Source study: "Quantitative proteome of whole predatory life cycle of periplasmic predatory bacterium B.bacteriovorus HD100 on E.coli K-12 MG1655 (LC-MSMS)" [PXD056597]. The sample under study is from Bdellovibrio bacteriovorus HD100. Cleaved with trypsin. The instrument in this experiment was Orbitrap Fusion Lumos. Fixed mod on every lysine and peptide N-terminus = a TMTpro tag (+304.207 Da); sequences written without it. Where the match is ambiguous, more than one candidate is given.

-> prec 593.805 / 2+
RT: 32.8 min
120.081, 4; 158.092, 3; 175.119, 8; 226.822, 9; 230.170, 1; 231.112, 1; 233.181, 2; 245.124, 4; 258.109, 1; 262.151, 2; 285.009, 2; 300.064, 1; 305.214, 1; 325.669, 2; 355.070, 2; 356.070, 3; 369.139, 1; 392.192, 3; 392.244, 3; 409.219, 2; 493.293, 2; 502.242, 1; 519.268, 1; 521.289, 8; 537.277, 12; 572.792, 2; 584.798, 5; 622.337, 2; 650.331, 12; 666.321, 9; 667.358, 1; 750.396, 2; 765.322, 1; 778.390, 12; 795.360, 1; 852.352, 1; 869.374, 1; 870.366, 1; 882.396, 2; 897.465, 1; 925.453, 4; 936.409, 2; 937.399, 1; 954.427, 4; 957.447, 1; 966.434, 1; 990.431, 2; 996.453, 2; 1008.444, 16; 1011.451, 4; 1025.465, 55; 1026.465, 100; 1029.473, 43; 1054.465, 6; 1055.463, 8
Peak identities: 120.08 is F immonium, 158.09 is y1-NH3, 175.12 is y1, 245.12 is y2-NH3, 262.15 is y2, 305.21 is cleaved tag, 392.19 is y3-NH3, 392.24 is b1, 409.22 is y3, 493.29 is a2, 519.27 is y4-H2O, 521.29 is b2, 537.28 is y4, 584.80 is prec-H2O++, 622.34 is a3, 650.33 is b3, 666.32 is y5, 750.40 is a4, 778.39 is b4, 795.36 is y6, 897.47 is a5, 925.45 is b5
What it could be:
1. SEEQFSR (99%)
Modified residues: only the fixed ones
Chemical formula: C44[13C]7H80N12[15N]2O18
Theoretical neutral mass: 1185.5951 Da
Matched intensity: 26%
Backbone bonds with an ion: 6 of 6
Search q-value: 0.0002
Source protein: Uncharacterized protein (Bd3707, Q6MH51)
Species: Bdellovibrio bacteriovorus
Observed mass: 1185.595 Da
Order not shown by the fragments: none